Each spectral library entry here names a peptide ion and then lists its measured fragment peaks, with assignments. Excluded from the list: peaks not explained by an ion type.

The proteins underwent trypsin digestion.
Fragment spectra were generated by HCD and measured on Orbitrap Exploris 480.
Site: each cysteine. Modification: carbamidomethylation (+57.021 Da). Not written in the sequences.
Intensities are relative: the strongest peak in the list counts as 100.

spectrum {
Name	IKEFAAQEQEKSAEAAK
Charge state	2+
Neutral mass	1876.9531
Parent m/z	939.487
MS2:
129.10:100 (y1-H2O)
147.11:20 (y1)
218.15:26 (y2)
242.19:34 (b2)
289.19:41 (y3)
371.23:31 (b3)
418.23:17 (y4)
476.25:10 (internal-KEFA)
489.27:13 (y5)
518.30:12 (b4)
576.30:33 (y6)
589.33:26 (b5)
660.37:29 (b6)
704.39:21 (y7)
754.37:39 (y14++)
788.43:25 (b7)
809.89:14 (y15-H2O++)
810.39:15 (y15-NH3++)
818.89:67 (y15++)
830.91:21 (b15++)
831.42:25 (b15++ M+1)
833.44:18 (y8)
857.43:9 (b16-H2O++)
866.43:42 (b16++)
866.93:49 (b16++ M+1)
882.94:34 (y16++)
917.47:19 (b8)
930.48:33 (prec-H2O++)
930.98:74 (prec-NH3++)
961.50:27 (y9)
1045.53:9 (b9)
1090.54:41 (y10)
1174.57:18 (b10)
1201.57:14 (y11-NH3)
1218.60:45 (y11)
1289.64:67 (y12)
1302.66:13 (b11)
1360.67:45 (y13)
1460.73:9 (b13)
1507.74:32 (y14)
1589.78:20 (b14)
1636.79:23 (y15)
1660.83:9 (b15)
1661.82:10 (b15 M+1)
}
Chance of being right: 99%

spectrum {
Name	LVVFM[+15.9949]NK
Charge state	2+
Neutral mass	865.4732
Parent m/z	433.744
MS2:
104.05:3 (Imm-M)
120.08:48 (Imm-F)
129.10:32 (y1-H2O)
130.09:7 (y1-NH3)
147.11:14 (y1)
185.16:100 (a2)
213.16:36 (b2)
219.15:13 (internal-VF-CO)
244.13:3 (y2-NH3)
247.14:6 (internal-VF)
261.16:10 (y2)
344.19:5 (y3-CH4SO)
391.17:3 (y3-NH3)
394.18:4 (internal-VFM[+15.9949])
408.19:14 (y3)
555.26:26 (y4)
590.33:30 (y5-CH4SO)
654.33:74 (y5)
689.40:8 (y6-CH4SO)
753.40:13 (y6)
}
Chance of being right: 99%

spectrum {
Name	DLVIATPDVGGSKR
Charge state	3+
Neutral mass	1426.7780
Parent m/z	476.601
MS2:
175.12:42 (y1)
201.12:100 (a2)
229.12:61 (b2)
328.19:18 (b3)
408.22:78 (y8++)
449.74:12 (y9-H2O++)
458.75:26 (y9++)
485.26:12 (y10-H2O++)
494.26:14 (y10++)
504.29:20 (y5)
541.80:8 (y11-H2O++)
550.81:9 (y11++)
603.36:14 (y6)
718.38:20 (y7)
815.44:56 (y8)
916.50:10 (y9)
987.53:16 (y10)
}
Chance of being right: 99%